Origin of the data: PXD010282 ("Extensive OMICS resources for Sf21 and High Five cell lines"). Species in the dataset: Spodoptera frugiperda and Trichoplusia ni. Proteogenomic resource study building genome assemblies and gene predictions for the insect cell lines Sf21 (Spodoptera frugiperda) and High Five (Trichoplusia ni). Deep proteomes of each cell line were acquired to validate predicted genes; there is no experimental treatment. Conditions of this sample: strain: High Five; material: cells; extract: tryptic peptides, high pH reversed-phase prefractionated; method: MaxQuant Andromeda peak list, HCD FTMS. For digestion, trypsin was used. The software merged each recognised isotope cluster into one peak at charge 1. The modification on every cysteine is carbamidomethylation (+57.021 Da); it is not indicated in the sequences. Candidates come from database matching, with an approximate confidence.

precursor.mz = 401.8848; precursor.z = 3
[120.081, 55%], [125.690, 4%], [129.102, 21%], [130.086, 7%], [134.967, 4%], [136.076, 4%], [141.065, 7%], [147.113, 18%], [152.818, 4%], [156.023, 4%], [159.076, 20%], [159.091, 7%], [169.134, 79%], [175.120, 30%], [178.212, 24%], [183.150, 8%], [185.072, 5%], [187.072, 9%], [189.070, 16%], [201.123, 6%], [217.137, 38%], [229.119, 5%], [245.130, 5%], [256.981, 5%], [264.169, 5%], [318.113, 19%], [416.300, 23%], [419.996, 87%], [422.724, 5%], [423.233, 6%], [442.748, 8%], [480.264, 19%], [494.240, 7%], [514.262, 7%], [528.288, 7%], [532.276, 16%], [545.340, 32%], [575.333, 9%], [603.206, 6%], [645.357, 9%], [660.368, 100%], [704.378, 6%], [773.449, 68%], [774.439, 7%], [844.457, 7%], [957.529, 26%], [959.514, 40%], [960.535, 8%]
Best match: LMGEIDELRK
How sure: 99%
Mods: none; Formula: C51H90N14O17S; Calculated mass: 1202.6329 Da; Mass error: -0.3 ppm; Matched intensity: 45%; Backbone bonds with an ion: 6 of 9; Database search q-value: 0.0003; Residues the ladder does not order: L1-M2, G3-E4, L8-R9
Assigned peaks: 129.102 y1-H2O+, 130.086 y1-NH3+, 147.113 y1+, 217.137 a2+, 245.130 b2+, 264.169 y4-H2O++, 318.113 internal MGE, 416.300 y3+, 442.748 y7-H2O++, 480.264 y8++, 514.262 internal DELR, 545.340 y4+, 660.368 y5+, 773.449 y6+, 959.514 y8+